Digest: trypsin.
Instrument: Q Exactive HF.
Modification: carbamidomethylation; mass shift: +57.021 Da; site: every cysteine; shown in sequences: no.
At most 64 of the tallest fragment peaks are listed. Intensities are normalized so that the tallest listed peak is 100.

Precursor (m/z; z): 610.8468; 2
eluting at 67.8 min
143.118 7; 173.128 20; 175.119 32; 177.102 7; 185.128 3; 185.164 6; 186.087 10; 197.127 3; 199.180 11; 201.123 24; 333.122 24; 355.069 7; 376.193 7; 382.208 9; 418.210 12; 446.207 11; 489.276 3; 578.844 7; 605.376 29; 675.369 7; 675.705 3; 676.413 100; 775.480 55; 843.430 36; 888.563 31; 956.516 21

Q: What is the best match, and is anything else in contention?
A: AGGM(ox)LVAGLFLR
Confidence in the match: 0.99

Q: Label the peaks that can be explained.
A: y1+ = 175.119 | y5+ = 605.376 | y6+ = 676.413 | y7+ = 775.480 | y8+ = 888.563 | b3+ = 186.087 | b4+ = 333.122 | b5+ = 446.207 | b5-CH4SO+ = 382.208 | a5+ = 418.210 | p-CH4SO++ = 578.844

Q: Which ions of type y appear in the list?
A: y1, y5, y6, y7 and y8.

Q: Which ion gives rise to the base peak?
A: The ion observed at m/z 676.413 is y6+. It represents the last 6 residues (AGLFLR), charge 1+.

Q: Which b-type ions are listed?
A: b3, b4 and b5.